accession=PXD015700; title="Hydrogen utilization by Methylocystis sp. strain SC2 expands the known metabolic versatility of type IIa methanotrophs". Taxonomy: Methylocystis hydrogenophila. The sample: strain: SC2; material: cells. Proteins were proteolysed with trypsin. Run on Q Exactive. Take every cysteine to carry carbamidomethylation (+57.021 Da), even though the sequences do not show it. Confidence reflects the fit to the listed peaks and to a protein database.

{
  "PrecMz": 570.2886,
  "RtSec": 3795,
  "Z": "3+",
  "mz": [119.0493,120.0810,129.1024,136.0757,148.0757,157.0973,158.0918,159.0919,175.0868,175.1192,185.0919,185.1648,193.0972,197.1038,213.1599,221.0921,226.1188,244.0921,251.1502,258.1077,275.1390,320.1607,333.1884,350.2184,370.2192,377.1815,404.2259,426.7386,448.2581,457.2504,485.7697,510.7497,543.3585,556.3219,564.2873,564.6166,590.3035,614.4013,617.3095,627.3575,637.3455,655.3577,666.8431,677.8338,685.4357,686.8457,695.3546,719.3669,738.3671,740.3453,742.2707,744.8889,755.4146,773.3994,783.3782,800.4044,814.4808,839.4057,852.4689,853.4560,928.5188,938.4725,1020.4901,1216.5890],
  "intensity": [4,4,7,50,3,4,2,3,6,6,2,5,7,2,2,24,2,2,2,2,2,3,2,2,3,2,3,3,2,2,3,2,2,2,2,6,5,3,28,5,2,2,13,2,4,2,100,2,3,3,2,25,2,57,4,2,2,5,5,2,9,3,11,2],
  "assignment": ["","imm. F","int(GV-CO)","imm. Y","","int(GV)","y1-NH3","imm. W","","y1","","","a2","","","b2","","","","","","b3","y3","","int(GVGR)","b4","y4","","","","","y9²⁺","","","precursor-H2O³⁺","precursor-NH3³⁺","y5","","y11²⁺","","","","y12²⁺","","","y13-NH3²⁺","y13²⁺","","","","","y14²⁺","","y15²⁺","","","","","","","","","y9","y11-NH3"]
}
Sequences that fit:
1. YGVGVGRPGFEWAGTR: high, 99%
Molecular formula: C78H113N23O21
Cleavages seen: 10 of 15
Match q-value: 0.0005
Measured neutral mass: 1707.844 Da
Order not fixed by the main ion series: G6-R7, P8-E11, G14-T15